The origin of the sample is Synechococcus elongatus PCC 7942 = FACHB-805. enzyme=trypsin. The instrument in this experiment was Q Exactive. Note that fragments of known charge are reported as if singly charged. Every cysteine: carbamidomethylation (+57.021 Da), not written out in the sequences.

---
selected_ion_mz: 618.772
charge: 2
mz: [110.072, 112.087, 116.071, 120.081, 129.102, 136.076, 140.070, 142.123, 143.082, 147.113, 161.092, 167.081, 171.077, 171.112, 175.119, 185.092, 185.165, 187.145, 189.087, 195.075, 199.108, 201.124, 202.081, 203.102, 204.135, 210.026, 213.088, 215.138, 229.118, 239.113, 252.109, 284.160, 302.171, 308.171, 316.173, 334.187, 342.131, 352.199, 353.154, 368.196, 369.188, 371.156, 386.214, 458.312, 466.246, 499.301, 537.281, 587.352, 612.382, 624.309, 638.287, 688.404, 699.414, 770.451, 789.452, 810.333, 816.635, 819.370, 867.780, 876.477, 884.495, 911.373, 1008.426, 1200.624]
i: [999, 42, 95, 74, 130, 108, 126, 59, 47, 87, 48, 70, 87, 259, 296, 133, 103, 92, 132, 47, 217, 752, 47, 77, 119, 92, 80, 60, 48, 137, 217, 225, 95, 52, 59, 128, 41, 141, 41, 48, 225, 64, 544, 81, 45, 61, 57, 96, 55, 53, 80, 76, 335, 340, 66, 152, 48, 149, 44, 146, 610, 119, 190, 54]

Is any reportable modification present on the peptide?
Yes, namely oxidation on M9.

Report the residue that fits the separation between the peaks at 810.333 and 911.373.
Difference 101.040, in line with threonine (T) (residue mass 101.048).

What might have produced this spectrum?
DLPTGDTAM(+15.99)DGK
Est. probability: 99%

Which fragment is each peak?
201.124: a2, 1008.426: y10, 810.333: y8, 129.102: y1-H2O, 204.135: y2, 911.373: y9, 147.113: y1, 638.287: y6, 229.118: b2

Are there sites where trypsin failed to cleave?
None.